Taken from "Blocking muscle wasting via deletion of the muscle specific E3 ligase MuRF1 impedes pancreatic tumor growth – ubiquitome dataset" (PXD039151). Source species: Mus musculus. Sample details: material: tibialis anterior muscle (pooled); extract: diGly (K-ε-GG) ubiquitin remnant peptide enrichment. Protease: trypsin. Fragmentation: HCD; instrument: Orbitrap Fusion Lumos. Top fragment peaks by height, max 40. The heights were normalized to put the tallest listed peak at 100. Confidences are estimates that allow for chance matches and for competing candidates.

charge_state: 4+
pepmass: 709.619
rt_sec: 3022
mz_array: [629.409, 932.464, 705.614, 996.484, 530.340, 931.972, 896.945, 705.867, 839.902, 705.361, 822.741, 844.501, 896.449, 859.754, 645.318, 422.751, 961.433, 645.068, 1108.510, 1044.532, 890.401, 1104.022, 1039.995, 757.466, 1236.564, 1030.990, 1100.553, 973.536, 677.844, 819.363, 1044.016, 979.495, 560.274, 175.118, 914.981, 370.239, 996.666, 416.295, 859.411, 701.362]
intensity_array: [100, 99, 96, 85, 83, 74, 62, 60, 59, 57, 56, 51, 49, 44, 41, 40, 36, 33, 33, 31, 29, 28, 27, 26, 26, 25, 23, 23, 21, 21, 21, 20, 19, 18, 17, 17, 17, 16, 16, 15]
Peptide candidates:
1. KIQHELEEAEERADIAESQVNKLR, 50%
2. KLQHELEEAEERADIAESQVNKLR, 50%
The sequence fits with Ile and with Leu.
Matched peaks (first sequence): 629.409: y5; 705.614: prec-NH3 4+ M+1; 996.484: b17 2+; 530.340: y4; 931.972: b16 2+; 896.945: b15 2+ M+1; 705.867: prec-NH3 4+ M+2; 839.902: b14 2+; 705.361: prec-NH3 4+; 822.741: y21 3+; 844.501: y7; 896.449: b15 2+; 422.751: y7 2+; 1104.022: b19 2+; 1039.995: b18 2+; 757.466: y6; 1030.990: b18-H2O 2+; 1100.553: y19 2+; 973.536: y8; 1044.016: y18 2+; 979.495: y17 2+; 560.274: b14 3+; 175.118: y1; 914.981: y16 2+; 370.239: b3; 416.295: y3